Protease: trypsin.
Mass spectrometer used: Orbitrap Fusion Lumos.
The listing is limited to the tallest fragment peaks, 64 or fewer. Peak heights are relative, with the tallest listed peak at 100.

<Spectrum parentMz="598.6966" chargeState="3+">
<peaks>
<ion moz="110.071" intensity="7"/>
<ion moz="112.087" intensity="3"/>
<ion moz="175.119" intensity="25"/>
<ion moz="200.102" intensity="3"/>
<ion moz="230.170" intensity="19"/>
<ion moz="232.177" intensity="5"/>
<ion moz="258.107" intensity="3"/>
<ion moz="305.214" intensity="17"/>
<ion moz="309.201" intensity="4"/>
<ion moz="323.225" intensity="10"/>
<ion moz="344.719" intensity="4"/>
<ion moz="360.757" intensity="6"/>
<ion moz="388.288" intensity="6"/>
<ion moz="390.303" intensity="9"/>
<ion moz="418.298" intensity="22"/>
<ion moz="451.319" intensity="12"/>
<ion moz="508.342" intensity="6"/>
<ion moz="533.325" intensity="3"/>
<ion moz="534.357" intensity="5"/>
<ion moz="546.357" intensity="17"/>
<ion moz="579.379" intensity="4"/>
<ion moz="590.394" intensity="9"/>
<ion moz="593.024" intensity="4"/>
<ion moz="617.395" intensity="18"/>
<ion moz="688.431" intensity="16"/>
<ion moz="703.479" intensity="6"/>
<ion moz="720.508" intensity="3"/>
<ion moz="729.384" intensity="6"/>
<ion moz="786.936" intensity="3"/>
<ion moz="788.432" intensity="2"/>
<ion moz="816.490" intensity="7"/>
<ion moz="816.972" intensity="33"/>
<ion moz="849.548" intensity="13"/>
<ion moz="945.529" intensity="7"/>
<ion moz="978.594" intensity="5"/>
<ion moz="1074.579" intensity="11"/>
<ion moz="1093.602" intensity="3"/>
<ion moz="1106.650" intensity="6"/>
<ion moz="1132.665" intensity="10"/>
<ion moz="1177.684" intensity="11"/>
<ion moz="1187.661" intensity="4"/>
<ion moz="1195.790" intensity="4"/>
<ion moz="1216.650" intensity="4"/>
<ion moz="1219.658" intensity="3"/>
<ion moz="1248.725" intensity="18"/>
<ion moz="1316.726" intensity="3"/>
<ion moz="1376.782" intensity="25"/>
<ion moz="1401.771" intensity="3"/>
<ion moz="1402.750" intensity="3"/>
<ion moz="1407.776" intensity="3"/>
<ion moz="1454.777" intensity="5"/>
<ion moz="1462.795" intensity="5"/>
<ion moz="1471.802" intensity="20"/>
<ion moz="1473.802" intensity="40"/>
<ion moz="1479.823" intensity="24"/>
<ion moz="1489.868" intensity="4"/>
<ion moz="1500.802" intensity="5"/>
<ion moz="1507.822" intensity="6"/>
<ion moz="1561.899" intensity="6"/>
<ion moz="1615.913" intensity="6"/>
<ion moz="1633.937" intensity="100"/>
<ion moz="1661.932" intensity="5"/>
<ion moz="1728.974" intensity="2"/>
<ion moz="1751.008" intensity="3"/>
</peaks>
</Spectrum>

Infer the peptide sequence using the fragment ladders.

Precursor m/z 598.6966, charge 3+, neutral mass 1793.068 Da.

y series, reading in from the C-terminus, initial value water plus a proton (19.018):
y1 175.119: +156.101 = R
y3 720.508: +545.389 = possibly K(+304.21) + L/I (order not shown)
y4 849.548: +129.040 = E
y5 978.594: +129.046 = E
y6 1106.650: +128.056 = Q
y7 1177.684: +71.034 = A
y8 1248.725: +71.041 = A
y9 1376.782: +128.057 = Q
Gap between the last y ion and the whole peptide (MH+): 417.29 = L/I with the terminal +304.21

b ladder (N-terminus first), start = proton (1.007):
b1 418.298: +417.291 = L/I with the terminal +304.21
b2 546.357: +128.059 = Q
b3 617.395: +71.038 = A
b4 688.431: +71.036 = A
b5 816.490: +128.059 = Q
b6 945.529: +129.039 = E
b7 1074.579: +129.050 = E
b8 1187.661: +113.082 = L/I
What is left from the last b ion to MH+ less water: 588.40 = possibly K(+304.21) + R (order not shown)

Between the cleavages of b 1187.661 and y 175.119, by the precursor mass: 432.30 = K(+304.21)

Peptide matched to the spectrum: [TMTpro]-LQAAQEELK[TMTpro]R, computed mass 1793.066 Da. Note that the steps do not separate L from I.

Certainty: very strong
Fragment ions: R-NH3 immonium at 112.087 | y_1 at 175.119 | tag ion at 305.214 | y_3++ at 360.757 | a_1 at 390.303 | b_1 at 418.298 | b_2 at 546.357 | y_2-NH3 at 590.394 | precursor-NH3+++ at 593.024 | b_3 at 617.395 | b_4 at 688.431 | y_3-NH3 at 703.479 | y_3 at 720.508 | b_5 at 816.490 | y_4 at 849.548 | b_6 at 945.529 | y_5 at 978.594 | b_7 at 1074.579 | y_6 at 1106.650 | y_7 at 1177.684 | b_8 at 1187.661 | y_8 at 1248.725 | y_9 at 1376.782